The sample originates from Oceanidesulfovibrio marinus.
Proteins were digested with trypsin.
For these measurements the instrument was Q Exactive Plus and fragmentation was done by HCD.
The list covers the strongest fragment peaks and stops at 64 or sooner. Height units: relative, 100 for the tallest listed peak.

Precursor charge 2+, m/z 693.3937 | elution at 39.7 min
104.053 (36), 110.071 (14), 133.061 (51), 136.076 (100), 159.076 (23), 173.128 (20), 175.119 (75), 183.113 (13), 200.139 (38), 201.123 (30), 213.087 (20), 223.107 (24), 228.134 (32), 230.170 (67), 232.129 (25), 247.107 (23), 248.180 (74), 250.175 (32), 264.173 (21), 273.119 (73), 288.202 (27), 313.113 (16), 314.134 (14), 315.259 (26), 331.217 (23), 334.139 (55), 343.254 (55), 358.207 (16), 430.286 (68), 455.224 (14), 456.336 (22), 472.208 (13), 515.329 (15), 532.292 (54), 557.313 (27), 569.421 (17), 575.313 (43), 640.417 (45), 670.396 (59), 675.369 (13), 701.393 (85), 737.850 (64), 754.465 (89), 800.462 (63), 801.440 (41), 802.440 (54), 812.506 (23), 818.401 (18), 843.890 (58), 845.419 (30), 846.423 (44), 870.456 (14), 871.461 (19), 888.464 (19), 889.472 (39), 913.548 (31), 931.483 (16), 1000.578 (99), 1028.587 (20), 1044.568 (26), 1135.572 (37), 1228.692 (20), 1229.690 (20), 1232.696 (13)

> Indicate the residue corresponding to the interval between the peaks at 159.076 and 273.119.
The difference is 114.043, which corresponds to asparagine (N), residue mass 114.043.

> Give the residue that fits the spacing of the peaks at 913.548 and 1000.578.
Between the peaks lies a gap of 87.030, matching serine (S), for which the residue mass is 87.032.

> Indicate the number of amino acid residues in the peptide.
13 residues long.

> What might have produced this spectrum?
SANISLVGELVQR
Certainty: very strong

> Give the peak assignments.
- 1000.578: y9+
- 701.393: y6+
- 175.119: y1+
- 273.119: b3+
- 800.462: y7+
- 913.548: y8+
- 159.076: b2+
- 515.329: y4+
- 455.224: b5-H2O+

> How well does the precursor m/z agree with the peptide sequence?
Theoretical m/z = 693.3910, thus error = +3.9 ppm.